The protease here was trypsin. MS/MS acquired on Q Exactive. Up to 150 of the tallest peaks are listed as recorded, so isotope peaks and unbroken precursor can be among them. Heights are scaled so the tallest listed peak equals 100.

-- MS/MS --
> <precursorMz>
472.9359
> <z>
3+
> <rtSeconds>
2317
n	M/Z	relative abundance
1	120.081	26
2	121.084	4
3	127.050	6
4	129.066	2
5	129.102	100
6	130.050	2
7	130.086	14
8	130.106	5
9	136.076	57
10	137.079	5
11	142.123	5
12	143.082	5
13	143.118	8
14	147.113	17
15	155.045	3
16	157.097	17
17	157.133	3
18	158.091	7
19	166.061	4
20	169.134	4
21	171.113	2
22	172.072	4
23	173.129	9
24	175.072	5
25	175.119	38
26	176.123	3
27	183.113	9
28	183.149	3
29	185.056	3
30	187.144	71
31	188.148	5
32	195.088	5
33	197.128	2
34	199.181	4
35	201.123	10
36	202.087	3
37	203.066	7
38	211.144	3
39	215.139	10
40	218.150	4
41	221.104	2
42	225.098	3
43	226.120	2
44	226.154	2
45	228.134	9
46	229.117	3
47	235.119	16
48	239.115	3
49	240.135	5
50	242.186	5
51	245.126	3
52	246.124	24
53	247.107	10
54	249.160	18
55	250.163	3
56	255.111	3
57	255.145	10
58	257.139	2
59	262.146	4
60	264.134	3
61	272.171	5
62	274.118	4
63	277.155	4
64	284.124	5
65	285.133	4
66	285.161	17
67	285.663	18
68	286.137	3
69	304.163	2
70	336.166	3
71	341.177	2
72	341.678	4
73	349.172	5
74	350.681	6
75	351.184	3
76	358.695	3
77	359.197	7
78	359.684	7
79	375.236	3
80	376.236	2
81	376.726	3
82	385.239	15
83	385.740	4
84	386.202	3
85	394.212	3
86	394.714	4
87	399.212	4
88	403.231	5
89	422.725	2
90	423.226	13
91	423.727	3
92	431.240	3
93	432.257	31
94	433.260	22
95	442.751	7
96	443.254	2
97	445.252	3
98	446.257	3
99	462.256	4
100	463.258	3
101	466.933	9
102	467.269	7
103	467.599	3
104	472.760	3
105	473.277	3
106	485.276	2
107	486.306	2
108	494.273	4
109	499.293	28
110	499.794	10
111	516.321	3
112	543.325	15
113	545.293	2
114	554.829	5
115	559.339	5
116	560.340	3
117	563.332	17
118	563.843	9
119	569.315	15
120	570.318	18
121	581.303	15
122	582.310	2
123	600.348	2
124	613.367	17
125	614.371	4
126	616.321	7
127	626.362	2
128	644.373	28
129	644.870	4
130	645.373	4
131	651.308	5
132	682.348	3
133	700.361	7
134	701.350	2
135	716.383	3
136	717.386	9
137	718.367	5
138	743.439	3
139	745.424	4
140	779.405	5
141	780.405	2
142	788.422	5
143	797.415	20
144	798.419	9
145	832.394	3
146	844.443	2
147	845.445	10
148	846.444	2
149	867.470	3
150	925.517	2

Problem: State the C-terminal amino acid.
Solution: R, arginine.

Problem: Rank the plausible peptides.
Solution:
1. QYKLDRPLVER (99%)

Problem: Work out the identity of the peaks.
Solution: 175.12 (y1), 304.16 (y2), 403.23 (y3), 613.37 (y5), 385.24 (y6 2+), 442.75 (y7 2+), 499.29 (y8 2+), 158.09 (y1-NH3), 386.20 (y3-NH3), 376.73 (y6-NH3 2+), 867.47 (y7-NH3), 554.83 (y9-NH3 2+), 274.12 (b2-H2O), 394.21 (b6-NH3 2+), 264.13 (a2), 466.93 (prec-H2O 3+), 136.08 (imm. Y), 137.08 (imm. Y isotope), 176.12 (y1 isotope), 385.74 (y6 2+ isotope), 443.25 (y7 2+ isotope), 467.27 (prec-H2O 3+ isotope), 467.60 (prec-H2O 3+ 2nd isotope), 499.79 (y8 2+ isotope), 614.37 (y5 isotope)

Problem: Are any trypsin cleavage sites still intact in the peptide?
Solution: 1 found, after K3.